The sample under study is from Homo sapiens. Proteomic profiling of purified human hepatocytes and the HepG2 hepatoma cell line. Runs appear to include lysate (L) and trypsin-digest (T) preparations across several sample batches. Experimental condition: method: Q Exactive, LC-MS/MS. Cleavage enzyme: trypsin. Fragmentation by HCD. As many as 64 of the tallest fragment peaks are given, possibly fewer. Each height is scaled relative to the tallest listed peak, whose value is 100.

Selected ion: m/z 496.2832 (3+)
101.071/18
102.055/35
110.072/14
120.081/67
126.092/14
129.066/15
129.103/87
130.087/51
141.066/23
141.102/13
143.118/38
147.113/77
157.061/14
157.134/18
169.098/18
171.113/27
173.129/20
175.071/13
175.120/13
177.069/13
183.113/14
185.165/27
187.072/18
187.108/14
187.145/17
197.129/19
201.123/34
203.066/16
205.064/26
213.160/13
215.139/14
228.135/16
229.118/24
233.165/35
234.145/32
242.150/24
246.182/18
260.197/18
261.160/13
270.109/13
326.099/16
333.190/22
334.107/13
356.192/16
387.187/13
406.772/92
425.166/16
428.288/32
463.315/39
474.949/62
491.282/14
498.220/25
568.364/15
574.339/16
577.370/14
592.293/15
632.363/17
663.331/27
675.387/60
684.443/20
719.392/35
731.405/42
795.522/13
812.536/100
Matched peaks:
812.54  y(7)+
406.77  y(7)++
129.10  y(1)-H2O+
147.11  y(1)+
474.95  parent-CH4SO+++
130.09  y(1)-NH3+
463.32  y(8)++
102.06  imm. E
234.15  y(2)+
428.29  y(4)-H2O+
205.06  b(2)+
498.22  b(5)-CH4SO+
141.07  b(2)-CH4SO+
568.36  y(10)-H2O++
215.14  y(4)-NH3++
577.37  y(10)++
270.11  b(3)-CH4SO+
334.11  b(3)+
177.07  a(2)+
Top candidate: M(ox)GEEVIPLRVLSK (very strong)
Elemental formula: C65H115N17O20S; Theoretical neutral mass: 1485.8225 Da; Mass error: +3.5 ppm; Backbone bonds with an ion: 6 of 12; Source protein: La-related protein 7 (LARP7, Q4G0J3); Location: 369-381; Precursor neutral mass: 1485.828 Da; Residues whose order the peaks leave open: M1-G2, E4-V5, P7-L11